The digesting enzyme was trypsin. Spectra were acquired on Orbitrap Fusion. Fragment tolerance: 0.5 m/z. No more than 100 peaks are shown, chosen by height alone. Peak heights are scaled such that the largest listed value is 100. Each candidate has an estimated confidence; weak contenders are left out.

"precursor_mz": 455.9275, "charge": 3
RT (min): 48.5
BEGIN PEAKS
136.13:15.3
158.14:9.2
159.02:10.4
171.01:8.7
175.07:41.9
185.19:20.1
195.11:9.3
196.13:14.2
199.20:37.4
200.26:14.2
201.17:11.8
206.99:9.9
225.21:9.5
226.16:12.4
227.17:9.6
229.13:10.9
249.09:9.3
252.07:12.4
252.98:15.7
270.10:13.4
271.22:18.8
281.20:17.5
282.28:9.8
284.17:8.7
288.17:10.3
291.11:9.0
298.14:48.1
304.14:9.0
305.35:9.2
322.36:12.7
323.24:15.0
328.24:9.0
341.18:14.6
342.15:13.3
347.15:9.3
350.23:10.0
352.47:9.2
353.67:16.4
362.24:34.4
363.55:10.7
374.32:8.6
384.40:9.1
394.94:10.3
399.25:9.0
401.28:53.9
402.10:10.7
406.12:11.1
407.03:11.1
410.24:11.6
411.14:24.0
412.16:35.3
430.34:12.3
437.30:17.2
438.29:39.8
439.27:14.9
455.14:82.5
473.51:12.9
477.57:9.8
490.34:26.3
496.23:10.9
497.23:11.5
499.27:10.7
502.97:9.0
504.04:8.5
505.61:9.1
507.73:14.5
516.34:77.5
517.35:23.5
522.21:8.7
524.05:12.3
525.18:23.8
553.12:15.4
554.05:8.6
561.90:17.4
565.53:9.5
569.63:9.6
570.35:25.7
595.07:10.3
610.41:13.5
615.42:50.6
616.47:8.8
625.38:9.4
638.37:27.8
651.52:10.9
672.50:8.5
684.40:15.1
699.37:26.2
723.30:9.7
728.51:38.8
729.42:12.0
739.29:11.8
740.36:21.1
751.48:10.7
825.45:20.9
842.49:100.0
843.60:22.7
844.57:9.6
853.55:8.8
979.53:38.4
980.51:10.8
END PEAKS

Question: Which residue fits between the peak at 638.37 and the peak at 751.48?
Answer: Measured gap 113.11 versus residue mass 113.08: a match to leucine or isoleucine (L/I).

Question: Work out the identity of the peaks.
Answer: y1 +R (175.07), y2 +L (288.17), y3 +L (401.28), y4 +D (516.34), y5 +V (615.42), y6 +L (728.51), y7 +N (842.49), y8 +H (979.53), y8++ (490.34), y9++ +C[+57.0215] (570.35), b5 (638.37), b6 +L (751.48), y1-NH3 (158.14), y2-NH3 (271.22), y4-NH3 (499.27), a2 (199.20), y3 isotope (402.10), y4 isotope (517.35), y5 isotope (616.47), y6 isotope (729.42), y7 isotope (843.60), y8 isotope (980.51)

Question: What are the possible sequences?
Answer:
#1 IIC[+57.0215]HNLVDLLR	99%

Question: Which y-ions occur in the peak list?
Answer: y1, y2, y3, y4, y5, y6, y7, y8 and y9.